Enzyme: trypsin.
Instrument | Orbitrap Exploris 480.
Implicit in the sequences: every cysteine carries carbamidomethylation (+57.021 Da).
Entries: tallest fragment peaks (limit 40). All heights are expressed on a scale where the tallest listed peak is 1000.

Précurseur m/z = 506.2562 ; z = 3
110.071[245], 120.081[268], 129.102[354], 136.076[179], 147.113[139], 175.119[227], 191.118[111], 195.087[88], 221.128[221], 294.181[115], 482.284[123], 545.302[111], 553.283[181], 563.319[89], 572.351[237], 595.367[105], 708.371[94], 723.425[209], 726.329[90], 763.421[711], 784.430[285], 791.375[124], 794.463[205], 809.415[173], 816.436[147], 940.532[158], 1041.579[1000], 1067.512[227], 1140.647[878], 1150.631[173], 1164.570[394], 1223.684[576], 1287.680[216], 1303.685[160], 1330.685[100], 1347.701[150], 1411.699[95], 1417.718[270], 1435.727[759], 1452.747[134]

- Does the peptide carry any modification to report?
  Yes. On the peptide: oxidation on M3.

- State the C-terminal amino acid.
  R = arginine.

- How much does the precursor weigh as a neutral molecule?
  It is 1515.747 Da, since (m/z − 1.00728) × 3 gives that value.

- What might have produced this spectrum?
  DNM(ox)VTRPDGLVQR (prob. 0.99)

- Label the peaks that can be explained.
  y1 175.119
y5 572.351
y7 784.430
y8 940.532
y9 1041.579
y10 1140.647
y11-CH4SO 1223.684
y11 1287.680

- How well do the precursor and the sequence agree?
  Taking 506.2561 as the calculated m/z, the error equals +0.3 ppm.